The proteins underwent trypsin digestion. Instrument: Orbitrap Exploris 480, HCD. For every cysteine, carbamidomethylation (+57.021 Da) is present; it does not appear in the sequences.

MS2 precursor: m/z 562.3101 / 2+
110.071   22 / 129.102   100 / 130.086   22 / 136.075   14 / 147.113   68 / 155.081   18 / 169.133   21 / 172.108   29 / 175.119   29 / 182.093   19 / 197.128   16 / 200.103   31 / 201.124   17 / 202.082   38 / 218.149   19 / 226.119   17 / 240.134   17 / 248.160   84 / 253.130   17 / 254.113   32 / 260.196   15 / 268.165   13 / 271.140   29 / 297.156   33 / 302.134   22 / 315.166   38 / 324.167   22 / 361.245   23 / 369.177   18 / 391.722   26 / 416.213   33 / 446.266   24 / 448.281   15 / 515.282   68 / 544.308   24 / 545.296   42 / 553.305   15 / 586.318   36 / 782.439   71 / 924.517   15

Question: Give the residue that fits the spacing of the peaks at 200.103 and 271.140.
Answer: Measured gap 71.037 versus residue mass 71.037: a match to alanine (A).

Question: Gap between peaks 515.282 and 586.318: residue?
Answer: Gap: 71.036 | Match: alanine (A) | Residue mass: 71.037

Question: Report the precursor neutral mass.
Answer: (m/z − 1.00728) × 2 = 1122.606 Da.

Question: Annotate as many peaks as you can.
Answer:
y1 +K	147.113
y5	515.282
y6 +A	586.318
y8 +PV	782.439
y8 2+	391.722
y10 +AA	924.517
b2 +QA	200.103
b3 +A	271.140
y1-H2O	129.102
y1-NH3	130.086
b2-H2O	182.093
b3-H2O	253.130
b3-NH3	254.113
b4-H2O	324.167
a2	172.108
precursor-H2O 2+	553.305
internal PV-CO	169.133
internal PV	197.128
internal AAP	240.134
internal APV	268.165
internal PAAE	369.177

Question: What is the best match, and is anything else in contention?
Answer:
* QAAAPVAPAAEK | 98%

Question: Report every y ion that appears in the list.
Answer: y1, y5, y6, y8 and y10.

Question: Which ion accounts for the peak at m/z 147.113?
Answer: m/z 147.113 is y1: the last residue (K), charge 1+.

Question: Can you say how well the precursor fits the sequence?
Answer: Since the calculated m/z is 562.3089, the error works out to +2.1 ppm.